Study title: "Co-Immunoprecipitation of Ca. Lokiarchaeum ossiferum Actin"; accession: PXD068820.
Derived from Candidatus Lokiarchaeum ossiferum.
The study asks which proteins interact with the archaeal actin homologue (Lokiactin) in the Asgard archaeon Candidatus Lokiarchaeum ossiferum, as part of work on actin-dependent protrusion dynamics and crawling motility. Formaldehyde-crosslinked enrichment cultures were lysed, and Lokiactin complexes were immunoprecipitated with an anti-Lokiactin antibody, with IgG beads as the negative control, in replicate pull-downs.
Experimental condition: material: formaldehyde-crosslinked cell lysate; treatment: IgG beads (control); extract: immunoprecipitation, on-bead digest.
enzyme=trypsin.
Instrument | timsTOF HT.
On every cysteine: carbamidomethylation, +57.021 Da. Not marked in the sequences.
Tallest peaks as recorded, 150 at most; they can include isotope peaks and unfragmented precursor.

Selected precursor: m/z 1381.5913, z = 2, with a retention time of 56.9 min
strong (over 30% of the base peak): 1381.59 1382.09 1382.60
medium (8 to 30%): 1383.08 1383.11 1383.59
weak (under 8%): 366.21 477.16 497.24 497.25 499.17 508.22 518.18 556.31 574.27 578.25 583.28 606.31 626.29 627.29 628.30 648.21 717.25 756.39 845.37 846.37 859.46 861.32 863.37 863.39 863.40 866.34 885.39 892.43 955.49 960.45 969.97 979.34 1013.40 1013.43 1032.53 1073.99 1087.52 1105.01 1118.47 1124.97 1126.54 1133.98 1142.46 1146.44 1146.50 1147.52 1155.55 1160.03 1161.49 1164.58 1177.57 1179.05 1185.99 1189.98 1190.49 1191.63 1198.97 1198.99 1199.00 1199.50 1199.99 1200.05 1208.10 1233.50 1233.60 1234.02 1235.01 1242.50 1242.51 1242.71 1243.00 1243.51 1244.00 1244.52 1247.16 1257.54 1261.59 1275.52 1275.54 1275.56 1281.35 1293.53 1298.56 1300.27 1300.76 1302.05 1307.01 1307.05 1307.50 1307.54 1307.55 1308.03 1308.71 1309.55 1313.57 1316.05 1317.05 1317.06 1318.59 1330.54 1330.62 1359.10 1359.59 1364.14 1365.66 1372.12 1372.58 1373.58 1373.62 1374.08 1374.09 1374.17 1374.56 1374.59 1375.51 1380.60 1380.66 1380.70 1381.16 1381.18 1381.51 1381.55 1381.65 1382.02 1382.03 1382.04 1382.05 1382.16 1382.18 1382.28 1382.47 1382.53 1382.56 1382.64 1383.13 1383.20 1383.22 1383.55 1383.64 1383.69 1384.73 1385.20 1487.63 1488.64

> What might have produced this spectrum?
EYDVAREPGEEPTFEEEEEMSFL [99%]

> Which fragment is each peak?
366.21 is y3; 497.24 is y4; 626.29 is y5; 1013.40 is y8; 1142.46 is y9; 1487.63 is y12; 578.25 is b5; 863.39 is b7; 960.45 is b8; 1146.50 is b10; 1275.54 is b11; 1372.58 is b12; 1198.99 is b20^2; 1242.51 is b21^2; 1316.05 is b22^2; 845.37 is b7-18; 846.37 is b7-17; 1257.54 is b11-18; 1124.97 is b19-17^2; 1189.98 is b20-18^2; 1233.50 is b21-18^2; 1307.05 is b22-18^2; 1307.54 is b22-17^2; 1381.59 is p^2; 1190.49 is b20-18^2 M+1; 1199.50 is b20^2 M+1; 1199.99 is b20^2 M+2; 1243.00 is b21^2 M+1; 1307.55 is b22-18^2 M+1; 1488.64 is y12 M+1

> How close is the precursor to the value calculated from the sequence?
The deviation from the calculated m/z of 1381.5867 is +3.3 ppm.

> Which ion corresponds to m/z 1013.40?
m/z 1013.40 is identified as y8, representing the last 8 residues (EEEEMSFL), charge 1+.

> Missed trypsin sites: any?
Cleavage did not occur after R6; the total is 1.

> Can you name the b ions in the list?
b5, b7, b8, b10, b11, b12, b20, b21 and b22.